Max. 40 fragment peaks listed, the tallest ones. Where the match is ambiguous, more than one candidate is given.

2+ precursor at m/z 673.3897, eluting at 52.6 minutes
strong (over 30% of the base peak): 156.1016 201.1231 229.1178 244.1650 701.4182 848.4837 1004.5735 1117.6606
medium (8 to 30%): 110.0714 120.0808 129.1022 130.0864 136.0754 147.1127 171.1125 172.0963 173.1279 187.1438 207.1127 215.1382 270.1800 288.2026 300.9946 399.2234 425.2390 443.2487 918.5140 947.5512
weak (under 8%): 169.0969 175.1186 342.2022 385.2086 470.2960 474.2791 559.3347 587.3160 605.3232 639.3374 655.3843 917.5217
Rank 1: VEIGVFGK[Lactyl]TVPK
Assignment confidence: 75%
Alternative assignments: something else (25%)
Precursor neutral mass: 1344.765 Da
Marked peaks:
y1 +K: 147.1127
y2 +P: 244.1650
y6: 701.4182
y7 +F: 848.4837
y8 +V: 947.5512
y8^2: 474.2791
y9 +G: 1004.5735
y10 +I: 1117.6606
y10^2: 559.3347
b2 +VE: 229.1178
b3 +I: 342.2022
b4 +G: 399.2234
y1-18: 129.1022
y1-17: 130.0864
a2: 201.1231
internal-IG: 171.1125
internal-IGV: 270.1800
immonium F: 120.0808

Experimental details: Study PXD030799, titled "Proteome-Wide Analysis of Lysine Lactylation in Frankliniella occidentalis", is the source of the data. The biological material was derived from Frankliniella sp. BIOUG14947-G11. Conditions of this sample: material: whole insect; extract: anti-lactyllysine immunoaffinity enrichment. Protease for the digest: trypsin. Which instrument and fragmentation? Q Exactive HF and HCD.